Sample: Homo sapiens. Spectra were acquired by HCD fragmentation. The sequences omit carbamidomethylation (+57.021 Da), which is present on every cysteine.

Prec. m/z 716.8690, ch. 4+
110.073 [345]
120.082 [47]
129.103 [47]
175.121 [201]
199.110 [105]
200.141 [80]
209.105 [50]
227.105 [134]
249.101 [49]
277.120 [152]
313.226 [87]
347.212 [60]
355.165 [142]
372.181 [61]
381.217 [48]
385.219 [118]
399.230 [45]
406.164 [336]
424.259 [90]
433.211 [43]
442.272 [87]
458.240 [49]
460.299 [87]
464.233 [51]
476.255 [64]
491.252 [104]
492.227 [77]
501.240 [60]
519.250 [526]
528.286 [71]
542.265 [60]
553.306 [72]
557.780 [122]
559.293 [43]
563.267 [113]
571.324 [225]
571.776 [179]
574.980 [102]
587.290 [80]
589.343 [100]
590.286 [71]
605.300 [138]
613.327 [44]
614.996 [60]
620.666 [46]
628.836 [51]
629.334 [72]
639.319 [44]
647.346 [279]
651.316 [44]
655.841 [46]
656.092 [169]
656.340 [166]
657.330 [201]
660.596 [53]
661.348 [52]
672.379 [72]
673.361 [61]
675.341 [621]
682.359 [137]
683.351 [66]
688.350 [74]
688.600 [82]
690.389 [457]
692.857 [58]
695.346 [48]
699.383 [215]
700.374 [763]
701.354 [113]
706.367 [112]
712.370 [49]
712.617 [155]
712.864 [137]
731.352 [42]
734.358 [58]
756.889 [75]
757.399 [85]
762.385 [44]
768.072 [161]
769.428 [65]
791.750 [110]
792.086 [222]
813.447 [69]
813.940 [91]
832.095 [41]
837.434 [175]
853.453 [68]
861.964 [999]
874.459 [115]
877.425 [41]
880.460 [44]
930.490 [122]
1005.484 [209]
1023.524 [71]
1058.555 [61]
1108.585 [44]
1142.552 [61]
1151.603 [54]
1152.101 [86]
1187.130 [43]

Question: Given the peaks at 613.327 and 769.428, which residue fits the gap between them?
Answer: A gap of 156.101 fits arginine (R), residue mass 156.101.

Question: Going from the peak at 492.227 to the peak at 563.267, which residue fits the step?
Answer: Observed difference: 71.040. Matching residue: alanine (A). Residue mass: 71.037.

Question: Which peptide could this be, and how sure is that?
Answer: PEQHASVAGQHPLDWLLTDRGPFHR, probability 99%

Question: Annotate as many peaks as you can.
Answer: 110.073: imm H, 120.082: imm F, 175.121: y1, 199.110: a2, 227.105: b2, 355.165: b3, 385.219: y6(2+), 464.233: a4, 492.227: b4, 528.286: internal LDWL, 563.267: b5, 571.776: b11(2+), 574.980: y14(3+), 613.327: y5, 620.666: y15(3+), 682.359: y17(3+), 699.383: y11(2+), 712.370: precursor-H2O(4+), 712.617: precursor-NH3(4+), 712.864: precursor-NH3(4+) iso1, 731.352: b7-H2O, 734.358: b14(2+), 756.889: y12(2+), 768.072: y20(3+), 769.428: y6, 791.750: y21(3+), 792.086: y21(3+) iso1, 813.447: y13(2+), 837.434: y22(3+), 853.453: y14-NH3(2+), 861.964: y14(2+), 877.425: b9, 930.490: y15(2+), 1005.484: b10, 1058.555: y18(2+), 1142.552: b11, 1151.603: y20(2+), 1152.101: y20(2+) iso1, 1187.130: y21(2+)

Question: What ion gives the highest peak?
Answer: Ion: y14(2+). m/z: 861.964. Corresponds to the last 14 residues (PLDWLLTDRGPFHR), charge 2+.

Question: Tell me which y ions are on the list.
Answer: y1, y5, y6, y11, y12, y13, y14, y15, y17, y18, y20, y21 and y22.